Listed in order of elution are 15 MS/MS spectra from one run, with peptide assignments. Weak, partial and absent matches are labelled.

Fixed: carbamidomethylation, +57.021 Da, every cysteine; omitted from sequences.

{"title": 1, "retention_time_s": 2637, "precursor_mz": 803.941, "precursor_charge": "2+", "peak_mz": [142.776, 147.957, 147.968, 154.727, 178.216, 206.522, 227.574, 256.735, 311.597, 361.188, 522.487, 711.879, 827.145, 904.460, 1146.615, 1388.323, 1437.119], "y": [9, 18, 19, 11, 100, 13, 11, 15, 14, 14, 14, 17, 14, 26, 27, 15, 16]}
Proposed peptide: ALYIK[GG]STMGKPQR
Assignment confidence: fairly confident, 85%
Modified residues: a diglycine remnant of ubiquitin on K5
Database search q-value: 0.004
Precursor neutral mass: 1605.867 Da
Peaks accounted for:
904.460: y8
1146.615: y9
711.879: y11(2+)

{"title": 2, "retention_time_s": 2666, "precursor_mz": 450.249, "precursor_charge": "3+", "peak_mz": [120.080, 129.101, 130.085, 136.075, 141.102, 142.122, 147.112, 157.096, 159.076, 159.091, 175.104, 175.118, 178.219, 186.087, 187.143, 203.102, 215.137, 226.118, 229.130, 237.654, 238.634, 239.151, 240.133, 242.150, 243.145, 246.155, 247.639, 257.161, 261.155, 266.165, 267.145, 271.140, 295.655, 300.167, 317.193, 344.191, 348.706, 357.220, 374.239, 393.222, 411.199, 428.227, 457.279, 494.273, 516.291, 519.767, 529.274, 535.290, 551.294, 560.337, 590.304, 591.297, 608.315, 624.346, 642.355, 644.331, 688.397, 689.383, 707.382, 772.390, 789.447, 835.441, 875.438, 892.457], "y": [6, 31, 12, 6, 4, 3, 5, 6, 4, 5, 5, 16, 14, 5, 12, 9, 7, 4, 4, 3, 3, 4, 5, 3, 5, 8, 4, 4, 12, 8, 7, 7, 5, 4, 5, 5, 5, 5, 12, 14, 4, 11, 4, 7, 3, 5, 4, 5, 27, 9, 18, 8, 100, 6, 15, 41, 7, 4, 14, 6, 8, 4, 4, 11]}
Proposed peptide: LTK[GG]GQVGGTFAR
Assignment confidence: confident, 99%
Modified residues: a diglycine remnant of ubiquitin on K3
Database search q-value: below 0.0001
Precursor neutral mass: 1347.725 Da
Peaks accounted for:
175.118: y1
246.155: y2
393.222: y3
494.273: y4
247.639: y4(2+)
551.294: y5
608.315: y6
707.382: y7
835.441: y8
892.457: y9
215.137: b2
457.279: b3
642.355: b5
229.130: y2-NH3
238.634: y4-H2O(2+)
267.145: y5-H2O(2+)
590.304: y6-H2O
295.655: y6-H2O(2+)
875.438: y9-NH3
624.346: b5-H2O
187.143: a2
129.101: internal VG-CO
157.096: internal VG
159.076: internal GT
186.087: internal GQ
300.167: internal K[GG]G
344.191: internal TK[GG]
428.227: internal K[GG]GQ
529.274: internal TK[GG]GQ
120.080: immonium F

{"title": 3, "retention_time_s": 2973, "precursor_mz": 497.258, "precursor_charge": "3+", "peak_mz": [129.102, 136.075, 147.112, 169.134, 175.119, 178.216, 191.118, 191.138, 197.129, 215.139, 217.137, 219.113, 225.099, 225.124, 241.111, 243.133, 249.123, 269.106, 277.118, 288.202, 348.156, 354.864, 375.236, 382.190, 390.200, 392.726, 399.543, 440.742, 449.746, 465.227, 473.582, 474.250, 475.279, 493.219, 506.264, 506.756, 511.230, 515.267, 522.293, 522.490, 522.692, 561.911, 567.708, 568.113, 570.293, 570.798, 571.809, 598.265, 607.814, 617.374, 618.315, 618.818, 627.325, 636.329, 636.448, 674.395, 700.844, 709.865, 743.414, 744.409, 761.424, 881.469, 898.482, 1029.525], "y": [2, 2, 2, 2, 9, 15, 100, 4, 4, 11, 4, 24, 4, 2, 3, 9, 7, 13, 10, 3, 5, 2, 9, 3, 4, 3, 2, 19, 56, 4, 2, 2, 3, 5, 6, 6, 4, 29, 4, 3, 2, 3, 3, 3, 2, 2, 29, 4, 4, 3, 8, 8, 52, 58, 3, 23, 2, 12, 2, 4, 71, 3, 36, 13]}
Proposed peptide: AFELMHSGK[GG]SIR
Assignment confidence: confident, 99%
Modified residues: a diglycine remnant of ubiquitin on K9
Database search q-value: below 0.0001
Precursor neutral mass: 1488.752 Da
Peaks accounted for:
175.119: y1
288.202: y2
375.236: y3
617.374: y4
674.395: y5
761.424: y6
898.482: y7
449.746: y7(2+)
1029.525: y8
515.267: y8(2+)
571.809: y9(2+)
636.329: y10(2+)
709.865: y11(2+)
473.582: y11(3+)
219.113: b2
348.156: b3
743.414: y6-H2O
440.742: y7-H2O(2+)
506.264: y8-H2O(2+)
506.756: y8-NH3(2+)
627.325: y10-H2O(2+)
191.118: a2
215.139: internal EL-CO
225.099: internal HS
225.124: internal EL-H2O
241.111: internal MH-CO
243.133: internal EL
249.123: internal FE-CO
269.106: internal MH
277.118: internal FE
382.190: internal LMH
390.200: internal FEL
511.230: internal ELMH

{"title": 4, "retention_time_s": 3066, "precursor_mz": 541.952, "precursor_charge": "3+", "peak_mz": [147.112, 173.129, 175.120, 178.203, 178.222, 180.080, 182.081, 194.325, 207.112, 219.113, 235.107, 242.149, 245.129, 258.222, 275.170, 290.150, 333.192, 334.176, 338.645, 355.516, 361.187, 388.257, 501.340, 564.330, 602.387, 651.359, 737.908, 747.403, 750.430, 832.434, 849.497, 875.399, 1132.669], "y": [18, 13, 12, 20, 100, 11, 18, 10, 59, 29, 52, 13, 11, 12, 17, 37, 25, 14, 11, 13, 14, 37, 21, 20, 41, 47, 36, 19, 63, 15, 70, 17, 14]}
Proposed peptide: MKEEK[GG]DFTILQK
Assignment confidence: leaning, 70%
Also possible: MK[GG]EEKDFTILQK (doubtful, 25%)
Precursor neutral mass: 1622.834 Da
Peaks accounted for (best match):
147.112: y1
275.170: y2
388.257: y3
501.340: y4
602.387: y5
875.399: b6
737.908: y11-H2O(2+)
361.187: a3

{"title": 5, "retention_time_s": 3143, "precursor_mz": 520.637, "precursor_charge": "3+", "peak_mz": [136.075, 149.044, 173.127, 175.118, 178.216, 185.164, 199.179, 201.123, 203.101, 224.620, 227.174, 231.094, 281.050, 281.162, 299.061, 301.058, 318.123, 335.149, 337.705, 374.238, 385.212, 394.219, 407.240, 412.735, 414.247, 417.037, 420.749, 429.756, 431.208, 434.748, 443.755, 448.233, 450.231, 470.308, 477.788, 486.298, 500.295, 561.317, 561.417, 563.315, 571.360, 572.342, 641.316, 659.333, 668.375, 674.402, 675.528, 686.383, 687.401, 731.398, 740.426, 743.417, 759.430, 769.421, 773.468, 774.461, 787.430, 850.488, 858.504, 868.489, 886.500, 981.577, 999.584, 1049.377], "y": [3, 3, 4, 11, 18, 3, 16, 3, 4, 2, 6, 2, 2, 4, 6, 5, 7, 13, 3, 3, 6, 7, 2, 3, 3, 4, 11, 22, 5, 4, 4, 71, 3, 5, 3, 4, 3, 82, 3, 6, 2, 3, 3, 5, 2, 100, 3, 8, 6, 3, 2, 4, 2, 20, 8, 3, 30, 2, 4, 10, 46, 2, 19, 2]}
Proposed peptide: KVK[GG]TDTVLILCR
Assignment confidence: leaning, 75%
Also possible: K[GG]VKTDTVLILCR (doubtful, 20%)
Precursor neutral mass: 1558.889 Da
Peaks accounted for (best match):
175.118: y1
335.149: y2
448.233: y3
224.620: y3(2+)
561.317: y4
281.162: y4(2+)
674.402: y5
337.705: y5(2+)
773.468: y6
470.308: b3
571.360: b4
686.383: b5
787.430: b6
394.219: b6(2+)
886.500: b7
443.755: b7(2+)
999.584: b8
500.295: b8(2+)
318.123: y2-NH3
431.208: y3-NH3
668.375: b5-H2O
769.421: b6-H2O
385.212: b6-H2O(2+)
868.489: b7-H2O
434.748: b7-H2O(2+)
981.577: b8-H2O
759.430: a6
858.504: a7
173.127: internal TV-CO
199.179: internal LI-CO
201.123: internal TV
227.174: internal LI

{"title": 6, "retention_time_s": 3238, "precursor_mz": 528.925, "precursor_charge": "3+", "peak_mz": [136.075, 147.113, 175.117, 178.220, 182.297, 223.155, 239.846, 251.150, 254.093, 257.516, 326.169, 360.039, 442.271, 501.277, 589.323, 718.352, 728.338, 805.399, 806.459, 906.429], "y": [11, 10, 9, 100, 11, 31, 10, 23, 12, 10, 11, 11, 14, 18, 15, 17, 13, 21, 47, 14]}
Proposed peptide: MAK[GG]SFTSEDDLVK
Assignment confidence: fairly confident, 90%
Modified residues: a diglycine remnant of ubiquitin on K3
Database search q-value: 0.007
Precursor neutral mass: 1583.753 Da
Peaks accounted for:
147.113: y1
589.323: y5
718.352: y6
805.399: y7
906.429: y8

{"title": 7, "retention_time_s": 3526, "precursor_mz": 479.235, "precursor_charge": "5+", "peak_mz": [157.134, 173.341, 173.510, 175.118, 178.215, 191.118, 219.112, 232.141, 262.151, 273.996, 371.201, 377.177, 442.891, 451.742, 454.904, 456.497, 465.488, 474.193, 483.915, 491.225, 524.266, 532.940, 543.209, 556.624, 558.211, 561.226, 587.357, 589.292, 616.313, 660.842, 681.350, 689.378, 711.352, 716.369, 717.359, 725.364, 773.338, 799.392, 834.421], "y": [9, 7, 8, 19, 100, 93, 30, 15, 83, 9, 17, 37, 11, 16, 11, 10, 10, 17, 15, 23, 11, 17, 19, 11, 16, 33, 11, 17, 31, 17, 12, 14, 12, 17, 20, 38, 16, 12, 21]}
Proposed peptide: AFELK[GG]GHSAAVHSFAFSNDSR
Assignment confidence: fairly confident, 90%
Modified residues: a diglycine remnant of ubiquitin on K5
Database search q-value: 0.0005
Precursor neutral mass: 2391.139 Da
Peaks accounted for:
175.118: y1
262.151: y2
377.177: y3
491.225: y4
219.112: b2
454.904: b12(3+)
725.364: b13(2+)
483.915: b13(3+)
532.940: b14(3+)
834.421: b15(2+)
556.624: b15(3+)
474.193: y4-NH3
561.226: y5-NH3
716.369: b13-H2O(2+)
191.118: a2

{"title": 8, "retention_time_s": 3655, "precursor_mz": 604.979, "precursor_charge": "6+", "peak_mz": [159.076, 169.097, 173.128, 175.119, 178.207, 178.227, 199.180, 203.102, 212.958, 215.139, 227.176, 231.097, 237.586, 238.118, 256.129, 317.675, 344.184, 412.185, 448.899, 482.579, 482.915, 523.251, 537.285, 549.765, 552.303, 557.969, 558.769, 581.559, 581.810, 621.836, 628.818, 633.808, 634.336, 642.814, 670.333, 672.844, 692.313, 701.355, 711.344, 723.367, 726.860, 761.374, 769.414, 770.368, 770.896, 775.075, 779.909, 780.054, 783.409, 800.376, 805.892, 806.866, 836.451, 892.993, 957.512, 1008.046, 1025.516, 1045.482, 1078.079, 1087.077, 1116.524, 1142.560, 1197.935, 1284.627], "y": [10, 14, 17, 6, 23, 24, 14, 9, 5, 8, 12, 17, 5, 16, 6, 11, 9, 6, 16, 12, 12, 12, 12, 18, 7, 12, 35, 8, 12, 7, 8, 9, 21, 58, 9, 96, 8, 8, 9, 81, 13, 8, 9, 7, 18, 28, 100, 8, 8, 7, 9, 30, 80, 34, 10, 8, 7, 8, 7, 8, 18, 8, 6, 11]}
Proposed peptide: GDKADK[GG]ASASAPAPASATEILLTPAREEQPPQHR
Assignment confidence: tentative, 50%
Also possible: GDK[GG]ADKASASAPAPASATEILLTPAREEQPPQHR (tentative, 40%)
Precursor neutral mass: 3623.830 Da
Peaks accounted for (best match):
175.119: y1
537.285: y4
634.336: y5
317.675: y5(2+)
672.844: y11(2+)
448.899: y11(3+)
723.367: y12(2+)
482.579: y12(3+)
779.909: y13(2+)
836.451: y14(2+)
557.969: y14(3+)
892.993: y15(2+)
957.512: y16(2+)
1008.046: y17(2+)
1087.077: y19(2+)
1045.482: b10
523.251: b10(2+)
1116.524: b11
558.769: b11(2+)
1284.627: b13
642.814: b13(2+)
726.860: b15(2+)
770.368: b16(2+)
805.892: b17(2+)
770.896: y13-H2O(2+)
1078.079: y19-H2O(2+)
711.344: b6-H2O
549.765: b11-H2O(2+)
633.808: b13-H2O(2+)
761.374: b16-H2O(2+)
1025.516: b21-NH3(2+)
159.076: internal AS
169.097: internal AP
199.180: internal IL-CO
203.102: internal TE-CO
215.139: internal LT
227.176: internal IL
231.097: internal TE
238.118: internal SAP-H2O
256.129: internal SAP
344.184: internal TEI
482.915: y12(3+) iso1

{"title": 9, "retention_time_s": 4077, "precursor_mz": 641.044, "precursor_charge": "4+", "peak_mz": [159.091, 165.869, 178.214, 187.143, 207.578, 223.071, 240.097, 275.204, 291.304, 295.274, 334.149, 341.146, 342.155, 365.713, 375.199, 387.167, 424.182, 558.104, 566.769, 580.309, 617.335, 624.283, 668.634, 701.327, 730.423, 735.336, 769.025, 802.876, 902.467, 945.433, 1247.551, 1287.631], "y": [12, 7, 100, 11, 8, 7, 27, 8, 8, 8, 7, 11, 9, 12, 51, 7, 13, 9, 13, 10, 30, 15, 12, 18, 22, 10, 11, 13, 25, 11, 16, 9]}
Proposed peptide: EQTTVDHFWGLDDDGDLK[GG]GGNK
Assignment confidence: fairly confident, 90%
Modified residues: a diglycine remnant of ubiquitin on K18
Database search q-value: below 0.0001
Precursor neutral mass: 2560.147 Da
Peaks accounted for:
375.199: y4
617.335: y5
730.423: y6
365.713: y6(2+)
902.467: y8
566.769: y10(2+)
1247.551: y11
624.283: y11(2+)
701.327: y18(3+)
240.097: b2-H2O
341.146: b3-H2O
159.091: immonium W

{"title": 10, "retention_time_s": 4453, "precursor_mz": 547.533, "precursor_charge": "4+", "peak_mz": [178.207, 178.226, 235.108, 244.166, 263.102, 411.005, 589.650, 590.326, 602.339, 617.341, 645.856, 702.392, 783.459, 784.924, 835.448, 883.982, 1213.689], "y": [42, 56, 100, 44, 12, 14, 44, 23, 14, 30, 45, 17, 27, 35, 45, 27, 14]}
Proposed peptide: DFSAPTLEDHFNK[GG]TILPK
Assignment confidence: fairly confident, 90%
Modified residues: a diglycine remnant of ubiquitin on K13
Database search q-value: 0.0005
Precursor neutral mass: 2186.103 Da
Peaks accounted for:
244.166: y2
784.924: y12(2+)
835.448: y13(2+)
883.982: y14(2+)
589.650: y14(3+)
263.102: b2
235.108: a2

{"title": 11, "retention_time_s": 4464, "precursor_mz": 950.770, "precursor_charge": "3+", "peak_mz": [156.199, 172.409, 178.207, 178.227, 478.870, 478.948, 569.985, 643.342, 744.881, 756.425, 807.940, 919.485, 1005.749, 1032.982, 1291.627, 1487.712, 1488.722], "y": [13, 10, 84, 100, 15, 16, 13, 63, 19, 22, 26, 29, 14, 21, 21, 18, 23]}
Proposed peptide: GYK[GG]YNPM[Oxidation]YSEPVDQEYLPEELR
Assignment confidence: tentative, 60%
Precursor neutral mass: 2849.288 Da
Peaks accounted for:
643.342: y5
756.425: y6
919.485: y7
1291.627: y10
1487.712: y12
1488.722: y12 iso1

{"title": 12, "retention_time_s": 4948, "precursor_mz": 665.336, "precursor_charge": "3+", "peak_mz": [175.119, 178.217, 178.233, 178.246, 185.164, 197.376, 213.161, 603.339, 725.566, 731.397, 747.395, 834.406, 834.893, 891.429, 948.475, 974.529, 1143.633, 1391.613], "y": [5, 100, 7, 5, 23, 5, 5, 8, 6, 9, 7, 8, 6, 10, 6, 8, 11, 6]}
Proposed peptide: VLDSFCEGLK[GG]QLDDLK
Assignment confidence: fairly confident, 90%
Modified residues: a diglycine remnant of ubiquitin on K10
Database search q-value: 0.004
Precursor neutral mass: 1992.986 Da
Peaks accounted for:
603.339: y5
731.397: y6
1143.633: y9
891.429: y14(2+)
213.161: b2
185.164: a2

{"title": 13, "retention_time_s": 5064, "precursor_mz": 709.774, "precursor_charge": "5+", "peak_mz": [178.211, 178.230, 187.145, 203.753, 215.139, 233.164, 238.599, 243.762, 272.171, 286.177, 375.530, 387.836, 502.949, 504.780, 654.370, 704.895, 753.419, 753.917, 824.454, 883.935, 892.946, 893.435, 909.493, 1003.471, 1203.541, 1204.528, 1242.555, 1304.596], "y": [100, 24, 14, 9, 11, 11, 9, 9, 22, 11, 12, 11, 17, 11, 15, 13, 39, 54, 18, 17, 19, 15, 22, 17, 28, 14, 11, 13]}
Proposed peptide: LFDPQLK[GG]EKPEEESLAAPTWLVHLQQVER
Assignment confidence: tentative, 45%
Also possible: LFDPQLKEK[GG]PEEESLAAPTWLVHLQQVER (tentative, 45%)
Precursor neutral mass: 3543.834 Da
Peaks accounted for (best match):
909.493: y7
504.780: y8(2+)
654.370: y10(2+)
704.895: y11(2+)
753.419: y12(2+)
824.454: y14(2+)
892.946: b14(2+)
883.935: b14-H2O(2+)
233.164: a2
753.917: y12(2+) iso1

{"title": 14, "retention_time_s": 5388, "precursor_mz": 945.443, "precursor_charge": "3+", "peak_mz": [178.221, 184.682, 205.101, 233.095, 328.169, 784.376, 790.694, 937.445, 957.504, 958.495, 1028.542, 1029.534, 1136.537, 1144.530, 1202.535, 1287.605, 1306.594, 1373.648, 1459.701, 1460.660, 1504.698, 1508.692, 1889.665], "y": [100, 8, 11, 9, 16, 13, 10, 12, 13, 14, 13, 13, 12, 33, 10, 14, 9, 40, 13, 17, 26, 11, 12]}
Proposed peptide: MTLSNPSELDELMSEEAYEK[GG]YIK
Assignment confidence: fairly confident, 90%
Modified residues: a diglycine remnant of ubiquitin on K20
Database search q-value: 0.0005
Precursor neutral mass: 2833.307 Da
Peaks accounted for:
957.504: y6
1028.542: y7
1373.648: y10
1504.698: y11
1144.530: y18(2+)
233.095: b2
328.169: b3-H2O
205.101: a2

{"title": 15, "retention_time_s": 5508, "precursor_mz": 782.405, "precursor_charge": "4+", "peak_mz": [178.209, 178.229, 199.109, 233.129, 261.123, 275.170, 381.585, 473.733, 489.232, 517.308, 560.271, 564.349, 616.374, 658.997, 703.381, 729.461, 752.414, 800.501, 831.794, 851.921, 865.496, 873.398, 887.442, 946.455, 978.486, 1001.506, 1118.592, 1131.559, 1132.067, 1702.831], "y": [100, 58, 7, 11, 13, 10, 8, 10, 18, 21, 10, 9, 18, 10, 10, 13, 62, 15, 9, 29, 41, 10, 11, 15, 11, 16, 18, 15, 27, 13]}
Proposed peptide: HLLSLMGIPYLDAPSEAEASCAALVK[GG]AGK
Assignment confidence: fairly confident, 90%
Modified residues: a diglycine remnant of ubiquitin on K26
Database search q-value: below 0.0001
Precursor neutral mass: 3125.591 Da
Peaks accounted for:
275.170: y3
517.308: y4
616.374: y5
729.461: y6
800.501: y7
1118.592: y10
1702.831: y16
851.921: y16(2+)
887.442: y17(2+)
1001.506: y19(2+)
1131.559: y21(2+)
564.349: b5
752.414: b7
865.496: b8
233.129: internal PY-CO
261.123: internal PY
489.232: internal PYLD
560.271: internal PYLDA
1132.067: y21(2+) iso1

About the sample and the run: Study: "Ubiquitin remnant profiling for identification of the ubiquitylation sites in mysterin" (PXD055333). Sample from Homo sapiens. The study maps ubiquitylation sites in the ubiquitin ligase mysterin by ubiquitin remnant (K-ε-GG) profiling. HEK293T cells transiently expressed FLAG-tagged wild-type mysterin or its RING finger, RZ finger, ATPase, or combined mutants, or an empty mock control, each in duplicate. Sample details: strain: HEK293T; material: cells; genotype: mysterin wild type overexpression; extract: K-ε-GG ubiquitin remnant peptide enrichment. The protease used was trypsin. Tandem mass spectra were obtained on Orbitrap Fusion Lumos by means of HCD fragmentation.